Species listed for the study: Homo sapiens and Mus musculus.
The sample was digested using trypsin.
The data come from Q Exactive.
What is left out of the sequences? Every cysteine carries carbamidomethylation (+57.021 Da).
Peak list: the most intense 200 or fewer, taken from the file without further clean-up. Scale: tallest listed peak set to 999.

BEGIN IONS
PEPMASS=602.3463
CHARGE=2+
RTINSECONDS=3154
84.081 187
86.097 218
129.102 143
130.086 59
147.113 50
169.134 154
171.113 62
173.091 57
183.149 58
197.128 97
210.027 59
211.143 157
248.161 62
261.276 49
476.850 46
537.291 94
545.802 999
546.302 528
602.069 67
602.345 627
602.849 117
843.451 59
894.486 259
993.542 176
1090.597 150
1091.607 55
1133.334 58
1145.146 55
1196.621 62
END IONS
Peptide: IPVNTRFQTK, 99%
PTMs: none
Chemical formula: C54H90N16O15
Precursor mass error: +0.7 ppm
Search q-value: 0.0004
From protein: Dihydrolipoyl dehydrogenase, mitochondrial (DLD, P09622)
Peak identities: 147.113 (y1), 248.161 (y2), 894.486 (y7), 993.542 (y8), 1090.597 (y9), 545.802 (y9^2), 211.143 (b2), 129.102 (y1-18), 130.086 (y1-17), 537.291 (y9-17^2), 183.149 (a2), 602.345 (prec^2), 169.134 (internal-PV-28), 197.128 (internal-PV), 84.081 (K-17 immonium), 86.097 (L/I immonium), 546.302 (y9^2 isotope), 602.849 (prec^2 isotope), 1091.607 (y9 isotope)